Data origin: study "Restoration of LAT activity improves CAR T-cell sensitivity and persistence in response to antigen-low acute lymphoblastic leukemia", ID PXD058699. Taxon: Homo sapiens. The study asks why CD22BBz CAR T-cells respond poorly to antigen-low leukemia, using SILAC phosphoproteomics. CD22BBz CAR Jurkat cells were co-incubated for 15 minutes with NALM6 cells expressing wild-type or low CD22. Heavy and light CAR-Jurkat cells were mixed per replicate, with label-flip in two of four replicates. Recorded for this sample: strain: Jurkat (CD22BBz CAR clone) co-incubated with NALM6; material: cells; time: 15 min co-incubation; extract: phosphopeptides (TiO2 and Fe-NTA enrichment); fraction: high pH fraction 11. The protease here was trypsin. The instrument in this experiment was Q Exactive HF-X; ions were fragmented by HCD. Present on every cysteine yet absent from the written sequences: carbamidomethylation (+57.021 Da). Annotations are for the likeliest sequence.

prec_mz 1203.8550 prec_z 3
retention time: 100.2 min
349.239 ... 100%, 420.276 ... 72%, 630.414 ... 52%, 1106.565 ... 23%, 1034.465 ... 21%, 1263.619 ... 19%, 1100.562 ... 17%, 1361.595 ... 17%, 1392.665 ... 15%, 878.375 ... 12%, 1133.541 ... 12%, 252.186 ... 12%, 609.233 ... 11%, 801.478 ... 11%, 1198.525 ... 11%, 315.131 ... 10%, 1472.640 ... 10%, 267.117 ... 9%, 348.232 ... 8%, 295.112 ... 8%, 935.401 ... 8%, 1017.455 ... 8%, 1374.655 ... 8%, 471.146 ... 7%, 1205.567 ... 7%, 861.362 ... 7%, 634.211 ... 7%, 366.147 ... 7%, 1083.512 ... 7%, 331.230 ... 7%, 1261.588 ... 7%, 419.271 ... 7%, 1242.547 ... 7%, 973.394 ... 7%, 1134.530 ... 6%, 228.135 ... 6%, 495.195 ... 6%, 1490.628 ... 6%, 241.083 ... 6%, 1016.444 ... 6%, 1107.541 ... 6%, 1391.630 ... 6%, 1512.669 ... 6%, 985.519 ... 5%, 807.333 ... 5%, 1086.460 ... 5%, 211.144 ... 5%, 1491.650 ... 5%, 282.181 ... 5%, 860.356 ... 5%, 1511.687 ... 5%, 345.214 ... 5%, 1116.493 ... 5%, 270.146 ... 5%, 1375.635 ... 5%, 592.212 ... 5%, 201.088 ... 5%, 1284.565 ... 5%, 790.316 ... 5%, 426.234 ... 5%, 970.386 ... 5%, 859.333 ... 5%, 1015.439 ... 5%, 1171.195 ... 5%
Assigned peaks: 201.088 (int. AE); 211.144 (int. PI); 228.135 (int. VQ); 252.186 (y_2); 267.117 (a_2); 270.146 (int. PTA); 282.181 (int. PIA); 295.112 (b_2); 315.131 (int. AEN); 331.230 (y_3-H2O); 349.239 (y_3); 366.147 (b_3); 420.276 (y_4); 426.234 (int. PTAGV); 495.195 (b_4); 592.212 (b_5-NH3); 609.233 (b_5); 630.414 (y_6); 790.316 (b_7-NH3); 801.478 (y_8); 807.333 (b_7); 860.356 (b_8-H2O); 878.375 (b_8); 935.401 (b_9); 985.519 (y_10-H3PO4); 1016.444 (b_10-H2O); 1034.465 (b_10); 1083.512 (y_10); 1100.562 (y_11-H3PO4); 1116.493 (b_11-NH3); 1133.541 (b_11); 1171.195 (parent-H3PO4^3); 1198.525 (y_11); 1261.588 (b_12); 1263.619 (y_12-H3PO4); 1361.595 (y_12); 1392.665 (y_13-H3PO4); 1472.640 (y_13-H2O); 1490.628 (y_13)
Putative IDs: {"YMAENPTAGVVQEEEEDNLEYDS[Phospho]DGNPIAPTK[Label:2H(4)]": "near certain, 99%"}
Modifications: phosphorylation on S23 and a SILAC label on K32 | Molecular formula: C149H222[2H]4N37O63PS | Precursor error: +2.9 ppm | Share of listed intensity explained: 76% | Bond coverage: 19 of 31 | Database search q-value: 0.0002 | Organism: Homo sapiens | Order not fixed by the main ion series: Y1-M2, P6-T7, E13-L19, S23-D24, G25-N26, P27-I28, T31-K32